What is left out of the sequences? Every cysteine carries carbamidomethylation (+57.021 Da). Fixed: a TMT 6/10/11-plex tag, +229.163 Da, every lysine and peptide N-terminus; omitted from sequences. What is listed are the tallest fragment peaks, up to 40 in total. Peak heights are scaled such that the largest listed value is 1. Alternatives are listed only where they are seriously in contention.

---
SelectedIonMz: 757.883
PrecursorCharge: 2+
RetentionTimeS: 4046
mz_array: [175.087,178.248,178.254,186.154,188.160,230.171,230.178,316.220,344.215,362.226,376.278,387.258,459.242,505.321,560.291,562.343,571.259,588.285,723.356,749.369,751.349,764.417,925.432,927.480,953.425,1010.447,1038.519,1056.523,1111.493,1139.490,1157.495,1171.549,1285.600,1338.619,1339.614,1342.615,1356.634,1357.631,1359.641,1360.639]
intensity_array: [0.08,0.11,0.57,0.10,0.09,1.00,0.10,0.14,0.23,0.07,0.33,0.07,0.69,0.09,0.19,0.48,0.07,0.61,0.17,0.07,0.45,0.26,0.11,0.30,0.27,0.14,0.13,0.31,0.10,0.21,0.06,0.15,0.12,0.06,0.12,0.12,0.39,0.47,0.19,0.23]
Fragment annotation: 376.278: y1; 505.321: y2; 562.343: y3; 764.417: y4; 927.480: y5; 1056.523: y6; 1171.549: y7; 344.215: b1; 459.242: b2; 588.285: b3; 751.349: b4; 953.425: b5; 1010.447: b6; 1139.490: b7; 1038.519: y6-H2O; 571.259: b3-NH3; 316.220: a1; 560.291: a3; 723.356: a4; 925.432: a5; 1111.493: a7; 749.369: precursor-NH3^2; 230.171: intact tag
Possible sequences: {"NDEYW[Oxidation]GEK": 0.90}
Modified residues: oxidation on W5 | Chemical formula: C62[13C]8H101N13[15N]2O22 | Intensity explained: 69% | Bond coverage: 7 of 7 | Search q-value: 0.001 | Protein's organism: Desulfitobacterium hafniense

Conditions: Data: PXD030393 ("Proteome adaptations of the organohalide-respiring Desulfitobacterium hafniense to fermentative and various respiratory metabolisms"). The biological material was derived from Desulfitobacterium hafniense DCB-2. The sample: strain: DCB-2; material: cells; extract: OFF-Gel peptide fraction; fraction: 01. Protease: trypsin. These are HCD spectra acquired on Orbitrap Fusion Lumos.